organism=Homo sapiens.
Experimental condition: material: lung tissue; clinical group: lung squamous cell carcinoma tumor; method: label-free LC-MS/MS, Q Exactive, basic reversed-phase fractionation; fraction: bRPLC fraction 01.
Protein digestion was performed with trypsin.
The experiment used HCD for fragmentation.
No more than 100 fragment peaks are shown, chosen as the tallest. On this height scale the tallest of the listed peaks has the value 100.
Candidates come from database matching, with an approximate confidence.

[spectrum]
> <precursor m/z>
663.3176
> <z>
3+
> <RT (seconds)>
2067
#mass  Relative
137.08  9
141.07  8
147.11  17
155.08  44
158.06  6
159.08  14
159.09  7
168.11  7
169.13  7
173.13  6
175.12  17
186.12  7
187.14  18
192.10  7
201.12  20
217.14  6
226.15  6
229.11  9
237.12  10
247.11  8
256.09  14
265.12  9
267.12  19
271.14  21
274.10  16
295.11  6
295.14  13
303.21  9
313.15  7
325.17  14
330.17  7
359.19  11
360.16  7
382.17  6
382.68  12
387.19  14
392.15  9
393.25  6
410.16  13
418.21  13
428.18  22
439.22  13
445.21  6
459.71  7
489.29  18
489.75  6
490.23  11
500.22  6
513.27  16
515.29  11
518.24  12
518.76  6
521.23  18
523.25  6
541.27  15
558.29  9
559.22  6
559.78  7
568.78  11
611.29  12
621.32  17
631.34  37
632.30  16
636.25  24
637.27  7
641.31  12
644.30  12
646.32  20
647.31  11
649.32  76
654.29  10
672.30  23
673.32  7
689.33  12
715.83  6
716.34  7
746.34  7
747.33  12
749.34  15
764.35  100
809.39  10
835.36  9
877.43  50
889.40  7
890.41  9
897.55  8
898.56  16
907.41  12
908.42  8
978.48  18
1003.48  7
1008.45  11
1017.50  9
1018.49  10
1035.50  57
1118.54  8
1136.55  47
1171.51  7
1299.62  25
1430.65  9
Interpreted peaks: internal GT-H2O at 141.07, y1 at 147.11, internal GT at 159.08, imm(W) at 159.09, internal YT-CO at 237.12, internal YT-H2O at 247.11, internal GTD-H2O at 256.09, internal YT at 265.12, internal MY-CO at 267.12, internal GTD at 274.10, internal MY at 295.11, y2 at 303.21, b3-NH3 at 313.15, y4^2+ at 325.17, internal DIM at 360.16, y5^2+ at 382.68, internal GTDI at 387.19, b4-NH3 at 428.18, y6^2+ at 439.22, b4 at 445.21, y3 at 489.29, y7^2+ at 489.75, b5-NH3 at 541.27, b5 at 558.29, y9-H2O^2+ at 559.78, y9^2+ at 568.78, y4-NH3 at 632.30, y10-H2O^2+ at 641.31, y4 at 649.32, b6-NH3 at 672.30, b6 at 689.33, y11^2+ at 715.83, y11^2+ isotope at 716.34, y5-H2O at 746.34, y5-NH3 at 747.33, y5 at 764.35, y6 at 877.43, y7 at 978.48, y8-H2O at 1017.50, y8 at 1035.50, y9-H2O at 1118.54, y9 at 1136.55, y10 at 1299.62, y11 at 1430.65
Interpretation: [+43.0058]-KGTDIMYTGTLDC[+57.0215]WRK - very strong
Theoretical neutral mass: 1986.9292 Da
Species: Homo sapiens
Precursor neutral mass: 1986.931 Da
Order not shown by the fragments: K1-D4